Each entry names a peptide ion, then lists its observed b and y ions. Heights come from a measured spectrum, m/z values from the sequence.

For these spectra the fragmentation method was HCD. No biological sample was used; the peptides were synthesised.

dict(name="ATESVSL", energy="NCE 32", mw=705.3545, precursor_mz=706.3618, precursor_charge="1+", peakList={173.09: (100, "b2"), 219.13: (73, "y2"), 302.13: (37, "b3"), 318.20: (10, "y3"), 389.17: (83, "b4"), 488.24: (10, "b5"), 575.27: (12, "b6")})

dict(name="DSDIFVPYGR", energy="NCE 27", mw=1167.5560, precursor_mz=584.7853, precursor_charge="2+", peakList={175.12: (1, "y1"), 203.07: (5, "b2"), 232.14: (1, "y2"), 318.09: (48, "b3"), 395.20: (1, "y3"), 431.18: (16, "b4"), 492.26: (86, "y4"), 578.25: (12, "b5"), 591.32: (40, "y5"), 677.31: (5, "b6"), 738.39: (100, "y6"), 851.48: (11, "y7"), 966.50: (8, "y8")})

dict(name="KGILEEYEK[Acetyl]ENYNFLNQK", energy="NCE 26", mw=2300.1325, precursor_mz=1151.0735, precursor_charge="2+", peakList={275.17: (28, "y2"), 299.21: (15, "b3"), 389.21: (100, "y3"), 412.29: (36, "b4"), 502.30: (58, "y4"), 541.33: (46, "b5"), 649.37: (43, "y5"), 670.38: (46, "b6"), 763.41: (51, "y6"), 769.87: (8, "b12(2+)"), 826.89: (11, "b13(2+)"), 833.44: (60, "b7"), 900.43: (42, "b14(2+)"), 926.47: (32, "y7"), 962.48: (63, "b8"), 1013.99: (8, "b16(2+)"), 1040.52: (49, "y8"), 1078.02: (15, "b17(2+)"), 1087.03: (14, "y17(2+)"), 1132.59: (34, "b9"), 1169.56: (46, "y9"), 1261.63: (46, "b10"), 1339.66: (59, "y10"), 1375.67: (30, "b11"), 1468.71: (35, "y11"), 1538.74: (28, "b12"), 1631.77: (31, "y12"), 1652.78: (14, "b13"), 1760.81: (12, "y13"), 1799.85: (10, "b14"), 1912.93: (11, "b15")})

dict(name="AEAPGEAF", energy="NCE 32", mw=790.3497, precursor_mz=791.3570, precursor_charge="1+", peakList={166.09: (8, "y1"), 201.09: (12, "b2"), 237.12: (6, "y2"), 272.12: (10, "b3"), 426.20: (9, "b5"), 520.24: (100, "y5"), 555.24: (12, "b6"), 591.28: (20, "y6"), 626.28: (6, "b7")})

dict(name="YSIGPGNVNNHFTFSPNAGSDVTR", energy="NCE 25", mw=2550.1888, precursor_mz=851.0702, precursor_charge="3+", peakList={175.12: (2, "y1"), 251.10: (25, "b2"), 276.17: (1, "y2"), 364.19: (2, "b3"), 375.24: (4, "y3"), 421.21: (12, "b4"), 458.73: (27, "y9(2+)"), 502.24: (9, "y10(2+)"), 577.29: (2, "y5"), 634.32: (10, "y6"), 650.81: (3, "b12(2+)"), 701.33: (4, "b13(2+)"), 705.35: (7, "y7"), 768.37: (26, "y14(2+)"), 774.87: (1, "b14(2+)"), 788.39: (1, "b8"), 818.38: (4, "b15(2+)"), 819.40: (5, "y8"), 825.39: (2, "y15(2+)"), 882.41: (11, "y16(2+)"), 916.45: (34, "y9"), 923.93: (1, "b17(2+)"), 931.94: (7, "y17(2+)"), 959.45: (1, "b18(2+)"), 988.96: (5, "y18(2+)"), 1003.48: (12, "y10"), 1017.47: (7, "y19(2+)"), 1066.00: (79, "y20(2+)"), 1094.51: (100, "y21(2+)"), 1150.55: (9, "y11"), 1151.05: (15, "y22(2+)"), 1194.57: (4, "y23(2+)"), 1251.60: (10, "y12"), 1398.66: (3, "y13"), 1635.76: (3, "b15")})

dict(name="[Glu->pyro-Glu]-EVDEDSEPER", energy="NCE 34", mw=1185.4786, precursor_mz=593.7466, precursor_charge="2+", peakList={175.12: (21, "y1"), 211.11: (13, "b2"), 304.16: (3, "y2"), 326.13: (18, "b3"), 401.21: (100, "y3"), 455.18: (4, "b4"), 530.26: (17, "y4"), 570.20: (1, "b5"), 617.29: (44, "y5"), 657.24: (3, "b6"), 732.32: (42, "y6"), 861.36: (8, "y7"), 976.39: (4, "y8")})

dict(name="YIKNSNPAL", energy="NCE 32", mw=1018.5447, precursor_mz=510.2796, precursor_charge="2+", peakList={132.10: (7, "y1"), 203.14: (4, "y2"), 277.15: (11, "b2"), 300.19: (30, "y3"), 360.69: (16, "b6(2+)"), 409.21: (11, "b7(2+)"), 519.29: (6, "b4"), 606.32: (6, "b5"), 720.37: (100, "b6"), 743.40: (34, "y7"), 856.49: (4, "y8"), 888.46: (6, "b8")})

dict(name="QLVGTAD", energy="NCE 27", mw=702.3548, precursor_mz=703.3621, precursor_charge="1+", peakList={134.04: (19, "y1"), 242.15: (77, "b2"), 306.13: (16, "y3"), 341.22: (61, "b3"), 363.15: (53, "y4"), 398.24: (27, "b4"), 462.22: (60, "y5"), 499.29: (66, "b5"), 570.32: (100, "b6"), 575.30: (22, "y6")})

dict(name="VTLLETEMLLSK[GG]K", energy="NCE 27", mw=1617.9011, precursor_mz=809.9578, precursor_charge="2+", peakList={147.11: (15, "y1"), 201.12: (22, "b2"), 314.21: (22, "b3"), 389.25: (15, "y2"), 427.29: (17, "b4"), 476.28: (53, "y3"), 556.33: (11, "b5"), 589.37: (29, "y4"), 596.82: (6, "y9(2+)"), 653.36: (17, "y10(2+)"), 702.45: (25, "y5"), 709.90: (30, "y11(2+)"), 760.42: (23, "y12(2+)"), 786.42: (7, "b7"), 833.49: (36, "y6"), 917.46: (6, "b8"), 962.53: (36, "y7"), 1030.55: (12, "b9"), 1063.58: (89, "y8"), 1143.63: (9, "b10"), 1192.62: (100, "y9"), 1305.71: (51, "y10"), 1418.79: (15, "y11")})

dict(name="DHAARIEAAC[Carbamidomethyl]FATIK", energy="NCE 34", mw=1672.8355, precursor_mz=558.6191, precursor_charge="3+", peakList={147.11: (89, "y1"), 253.09: (100, "b2"), 260.20: (31, "y2"), 276.14: (8, "b5(2+)"), 324.13: (14, "b3"), 361.24: (13, "y3"), 370.19: (2, "y6(2+)"), 395.17: (2, "b4"), 397.20: (12, "b7(2+)"), 432.28: (5, "y4"), 432.72: (12, "b8(2+)"), 468.24: (17, "b9(2+)"), 548.25: (56, "b10(2+)"), 551.27: (2, "b5"), 562.29: (1, "y10(2+)"), 579.35: (7, "y5"), 621.79: (17, "b11(2+)"), 640.34: (3, "y11(2+)"), 657.31: (14, "b12(2+)"), 664.35: (2, "b6"), 675.86: (15, "y12(2+)"), 707.83: (4, "b13(2+)"), 711.38: (63, "y13(2+)"), 739.38: (5, "y6"), 793.40: (4, "b7"), 810.42: (3, "y7"), 864.43: (4, "b8"), 881.45: (3, "y8"), 935.47: (8, "b9"), 1095.50: (6, "b10"), 1242.57: (2, "b11")})

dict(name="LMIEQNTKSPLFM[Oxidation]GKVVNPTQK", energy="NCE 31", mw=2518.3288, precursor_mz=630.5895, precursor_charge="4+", peakList={147.11: (33, "y1"), 245.13: (82, "b2"), 275.17: (18, "y2"), 358.22: (5, "b3"), 373.21: (3, "y10(3+)"), 376.22: (4, "y3"), 457.28: (3, "y8(2+)"), 473.27: (32, "y4"), 485.79: (7, "y9(2+)"), 487.26: (3, "b4"), 492.27: (4, "y13(3+)"), 523.27: (3, "b9(2+)"), 559.31: (11, "y10(2+)"), 587.31: (20, "y5"), 632.84: (13, "y11(2+)"), 635.68: (4, "y17(3+)"), 678.37: (18, "y18(3+)"), 686.38: (22, "y6"), 689.38: (5, "y12(2+)"), 715.38: (24, "b19(3+)"), 721.38: (42, "y19(3+)"), 737.91: (24, "y13(2+)"), 759.08: (100, "y20(3+)"), 781.42: (38, "y14(2+)"), 785.45: (26, "y7"), 802.76: (36, "y21(3+)"), 845.47: (16, "y15(2+)"), 896.00: (11, "y16(2+)"), 913.55: (4, "y8"), 953.02: (11, "y17(2+)"), 970.57: (16, "y9"), 1017.05: (5, "y18(2+)"), 1081.57: (7, "y19(2+)"), 1117.60: (4, "y10"), 1264.67: (3, "y11")})